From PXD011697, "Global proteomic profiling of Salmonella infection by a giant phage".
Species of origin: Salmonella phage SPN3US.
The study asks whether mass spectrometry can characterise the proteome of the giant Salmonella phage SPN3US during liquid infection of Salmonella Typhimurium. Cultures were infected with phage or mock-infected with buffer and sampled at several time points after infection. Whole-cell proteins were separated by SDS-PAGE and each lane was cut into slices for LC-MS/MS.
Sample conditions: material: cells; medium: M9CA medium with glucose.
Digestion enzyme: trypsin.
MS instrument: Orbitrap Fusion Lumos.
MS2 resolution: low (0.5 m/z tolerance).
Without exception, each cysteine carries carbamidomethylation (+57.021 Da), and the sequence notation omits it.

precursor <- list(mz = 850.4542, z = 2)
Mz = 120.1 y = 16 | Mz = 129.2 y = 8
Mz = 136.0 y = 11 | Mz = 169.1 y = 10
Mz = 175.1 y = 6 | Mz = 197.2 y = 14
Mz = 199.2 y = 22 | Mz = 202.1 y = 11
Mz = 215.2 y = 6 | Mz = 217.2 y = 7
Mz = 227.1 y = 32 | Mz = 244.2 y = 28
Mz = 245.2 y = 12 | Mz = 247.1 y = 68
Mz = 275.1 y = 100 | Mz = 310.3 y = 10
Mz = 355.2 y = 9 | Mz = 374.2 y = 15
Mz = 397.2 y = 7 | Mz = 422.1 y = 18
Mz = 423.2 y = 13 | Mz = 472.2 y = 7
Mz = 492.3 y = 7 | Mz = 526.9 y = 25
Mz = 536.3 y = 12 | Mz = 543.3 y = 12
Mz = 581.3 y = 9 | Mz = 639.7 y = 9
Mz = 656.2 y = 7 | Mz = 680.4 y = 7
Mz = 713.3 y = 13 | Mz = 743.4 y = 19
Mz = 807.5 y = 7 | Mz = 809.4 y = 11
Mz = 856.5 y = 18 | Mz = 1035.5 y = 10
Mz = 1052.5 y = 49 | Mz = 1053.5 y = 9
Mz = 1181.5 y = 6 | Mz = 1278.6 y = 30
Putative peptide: ME(+14.02)FPEPVISIAVEPK, 90%
Modified residues: methylation on E2; Formula: C79H126N16O23S; Error: +2.1 ppm; Explained intensity: 72%; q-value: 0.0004; Residues the ladder does not order: M1-E2, P6-V7, V12-E13, P14-K15
Fragment assignments: y2+ at 244.2, y4+ at 472.2, y5+ at 543.3, y6+ at 656.2, y7+ at 743.4, y8+ at 856.5, y10+ at 1052.5, y10++ at 526.9, y11+ at 1181.5, y12+ at 1278.6, y12++ at 639.7, y13++ at 713.3, b2+ at 275.1, b3+ at 422.1, y1-H2O+ at 129.2, y2-NH3+ at 227.1, y3-H2O+ at 355.2, y10-NH3+ at 1035.5, a2+ at 247.1, imm. F at 120.1, y10+ 13C at 1053.5